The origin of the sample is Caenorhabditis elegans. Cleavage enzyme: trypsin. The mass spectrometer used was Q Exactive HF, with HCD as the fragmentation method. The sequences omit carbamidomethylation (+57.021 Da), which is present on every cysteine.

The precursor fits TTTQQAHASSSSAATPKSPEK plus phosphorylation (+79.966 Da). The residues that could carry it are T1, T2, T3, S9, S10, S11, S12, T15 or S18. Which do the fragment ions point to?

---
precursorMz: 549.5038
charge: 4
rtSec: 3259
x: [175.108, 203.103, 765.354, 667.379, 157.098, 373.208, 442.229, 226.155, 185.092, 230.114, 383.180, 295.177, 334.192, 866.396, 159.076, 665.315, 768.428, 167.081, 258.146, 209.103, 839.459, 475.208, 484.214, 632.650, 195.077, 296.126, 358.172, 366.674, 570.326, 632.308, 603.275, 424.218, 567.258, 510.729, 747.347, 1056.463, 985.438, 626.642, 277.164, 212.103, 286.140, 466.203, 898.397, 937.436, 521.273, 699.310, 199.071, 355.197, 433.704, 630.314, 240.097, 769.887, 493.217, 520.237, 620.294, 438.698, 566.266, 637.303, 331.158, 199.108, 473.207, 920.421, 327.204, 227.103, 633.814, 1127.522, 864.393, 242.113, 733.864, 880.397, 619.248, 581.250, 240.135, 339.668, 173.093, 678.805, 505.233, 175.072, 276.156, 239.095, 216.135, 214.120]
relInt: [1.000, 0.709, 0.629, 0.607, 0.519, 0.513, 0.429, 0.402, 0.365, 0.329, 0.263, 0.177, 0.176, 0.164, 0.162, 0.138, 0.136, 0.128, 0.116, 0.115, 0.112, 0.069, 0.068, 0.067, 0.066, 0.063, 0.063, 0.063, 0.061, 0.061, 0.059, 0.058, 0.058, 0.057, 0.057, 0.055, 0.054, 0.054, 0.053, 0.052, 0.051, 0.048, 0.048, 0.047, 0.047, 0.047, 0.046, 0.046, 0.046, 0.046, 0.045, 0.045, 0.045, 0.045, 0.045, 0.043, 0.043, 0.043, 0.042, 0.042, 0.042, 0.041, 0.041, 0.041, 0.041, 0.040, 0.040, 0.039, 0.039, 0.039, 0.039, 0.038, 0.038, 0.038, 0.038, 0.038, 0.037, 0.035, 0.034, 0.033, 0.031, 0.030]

Putting the modification on S18 matches y6^2+ at 383.180 and y6 at 765.354; putting it on T15 does not. A modification at S18 accounts for y6^2+ at 383.180, y6 at 765.354 and y7 at 866.396, whereas one at S12 does not. On the basis of y6^2+ at 383.180, y6 at 765.354 and y7 at 866.396, the site that fits is S18, not S11. The site turns out to be S18: TTTQQAHASSSSAATPKS[Phospho]PEK.

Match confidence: very strong, 99%
Assignments:
159.076,int AS
173.093,int AT
175.072,int SS
175.108,a2
185.092,b2-H2O
199.108,int TP
203.103,b2
209.103,int AH
212.103,int TQ-H2O
226.155,int PK
227.103,int PE
230.114,int TQ
258.146,y2-H2O
276.156,y2
286.140,b3-H2O
327.204,int TPK
334.192,y6-H3PO4^2+
355.197,y3-H2O
358.172,int TQQ
373.208,y3
383.180,y6^2+
433.704,y7^2+
442.229,y4-H3PO4
570.326,y5-H3PO4
619.248,int PKS[Phospho]PE
667.379,y6-H3PO4
678.805,y13^2+
733.864,y15-H3PO4^2+
747.347,y6-H2O
765.354,y6
768.428,y7-H3PO4
839.459,y8-H3PO4
866.396,y7
937.436,y8